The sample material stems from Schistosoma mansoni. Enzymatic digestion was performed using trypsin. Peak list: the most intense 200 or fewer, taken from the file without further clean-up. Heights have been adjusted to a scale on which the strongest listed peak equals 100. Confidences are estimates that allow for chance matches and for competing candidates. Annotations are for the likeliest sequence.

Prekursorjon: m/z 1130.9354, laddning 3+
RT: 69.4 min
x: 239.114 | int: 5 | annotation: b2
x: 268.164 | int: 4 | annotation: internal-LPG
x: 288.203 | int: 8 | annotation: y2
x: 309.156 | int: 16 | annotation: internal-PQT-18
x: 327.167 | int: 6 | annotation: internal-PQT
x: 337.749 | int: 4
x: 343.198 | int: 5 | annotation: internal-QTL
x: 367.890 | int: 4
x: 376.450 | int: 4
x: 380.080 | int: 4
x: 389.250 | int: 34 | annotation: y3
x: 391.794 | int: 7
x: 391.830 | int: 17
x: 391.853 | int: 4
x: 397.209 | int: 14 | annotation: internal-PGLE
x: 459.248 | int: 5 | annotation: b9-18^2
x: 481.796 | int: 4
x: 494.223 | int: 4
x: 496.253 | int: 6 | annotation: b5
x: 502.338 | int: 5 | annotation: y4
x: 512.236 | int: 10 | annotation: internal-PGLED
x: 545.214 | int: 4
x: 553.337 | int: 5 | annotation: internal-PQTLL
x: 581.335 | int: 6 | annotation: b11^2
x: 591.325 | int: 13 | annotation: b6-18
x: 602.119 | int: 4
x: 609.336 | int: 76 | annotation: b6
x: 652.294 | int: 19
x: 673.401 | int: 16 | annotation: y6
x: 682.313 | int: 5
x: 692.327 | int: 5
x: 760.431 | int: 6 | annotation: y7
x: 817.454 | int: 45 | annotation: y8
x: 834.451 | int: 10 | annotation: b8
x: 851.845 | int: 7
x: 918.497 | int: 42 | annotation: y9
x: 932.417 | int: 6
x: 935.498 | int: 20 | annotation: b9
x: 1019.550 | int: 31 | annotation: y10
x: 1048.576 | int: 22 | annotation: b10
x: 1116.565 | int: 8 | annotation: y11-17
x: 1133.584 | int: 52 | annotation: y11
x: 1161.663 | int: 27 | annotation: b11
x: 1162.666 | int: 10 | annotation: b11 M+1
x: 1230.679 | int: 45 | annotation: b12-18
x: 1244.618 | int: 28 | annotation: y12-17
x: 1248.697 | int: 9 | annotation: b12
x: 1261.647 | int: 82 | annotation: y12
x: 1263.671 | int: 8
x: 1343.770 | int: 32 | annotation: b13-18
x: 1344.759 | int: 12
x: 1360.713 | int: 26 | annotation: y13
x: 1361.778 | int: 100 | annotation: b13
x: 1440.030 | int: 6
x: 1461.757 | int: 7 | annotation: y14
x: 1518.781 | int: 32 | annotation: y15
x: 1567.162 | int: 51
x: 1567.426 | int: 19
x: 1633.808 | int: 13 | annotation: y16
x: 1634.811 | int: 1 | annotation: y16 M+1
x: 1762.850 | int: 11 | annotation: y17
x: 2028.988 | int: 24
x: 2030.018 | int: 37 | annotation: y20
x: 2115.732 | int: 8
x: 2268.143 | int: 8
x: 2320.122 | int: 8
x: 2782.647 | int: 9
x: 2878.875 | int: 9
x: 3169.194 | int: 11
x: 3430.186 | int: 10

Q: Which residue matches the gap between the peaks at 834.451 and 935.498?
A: Here the gap is 101.047, a match for threonine (T) with its residue mass of 101.048.

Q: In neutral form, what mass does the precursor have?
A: Evaluating 3 × (m/z − 1.00728) gives 3389.784 Da.

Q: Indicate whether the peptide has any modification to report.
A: Modifications to report: none.

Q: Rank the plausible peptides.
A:
- HTTGVLPQTLLSLPGLEDGTVQNTTGSGNITIR | high, 99%

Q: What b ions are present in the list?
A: b2, b5, b6, b8, b9, b10, b11, b12 and b13.

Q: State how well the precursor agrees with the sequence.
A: m/z calculated: 1130.9336. Resulting error: +1.6 ppm.

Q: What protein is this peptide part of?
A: Splicing factor U2AF subunit (C4Q2F6), residues 384 to 416.